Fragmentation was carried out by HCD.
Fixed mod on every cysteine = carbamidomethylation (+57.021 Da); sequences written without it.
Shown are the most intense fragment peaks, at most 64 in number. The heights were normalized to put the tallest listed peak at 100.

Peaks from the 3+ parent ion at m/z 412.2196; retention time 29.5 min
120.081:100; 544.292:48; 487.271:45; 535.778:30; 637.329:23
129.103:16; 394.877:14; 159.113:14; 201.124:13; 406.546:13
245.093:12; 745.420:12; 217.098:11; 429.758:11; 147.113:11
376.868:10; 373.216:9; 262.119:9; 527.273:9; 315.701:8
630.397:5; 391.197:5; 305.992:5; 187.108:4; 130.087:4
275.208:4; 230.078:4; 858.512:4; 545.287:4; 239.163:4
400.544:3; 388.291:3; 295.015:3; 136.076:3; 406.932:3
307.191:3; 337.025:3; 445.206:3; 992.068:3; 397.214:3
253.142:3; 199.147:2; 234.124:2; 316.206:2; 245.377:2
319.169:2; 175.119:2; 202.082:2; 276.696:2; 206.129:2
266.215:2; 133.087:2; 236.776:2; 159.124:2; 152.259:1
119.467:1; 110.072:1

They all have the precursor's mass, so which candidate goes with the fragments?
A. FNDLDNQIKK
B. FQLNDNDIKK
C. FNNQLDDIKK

Option A, FNDLDNQIKK. Counting the matched b and y ions gives 12 for A, 4 for B and 6 for C.

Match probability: 0.99
Ion assignments: 120.081 is immonium F | 129.103 is y1-18 | 130.087 is y1-17 | 147.113 is y1 | 202.082 is int. ND-28 | 230.078 is int. ND | 234.124 is a2 | 245.093 is b2-17 | 262.119 is b2 | 275.208 is y2 | 307.191 is y5-17^2+ | 315.701 is y5^2+ | 373.216 is y6^2+ | 388.291 is y3 | 406.546 is precursor-17^3+ | 429.758 is y7^2+ | 487.271 is y8^2+ | 535.778 is y9-17^2+ | 544.292 is y9^2+ | 630.397 is y5 | 745.420 is y6 | 858.512 is y7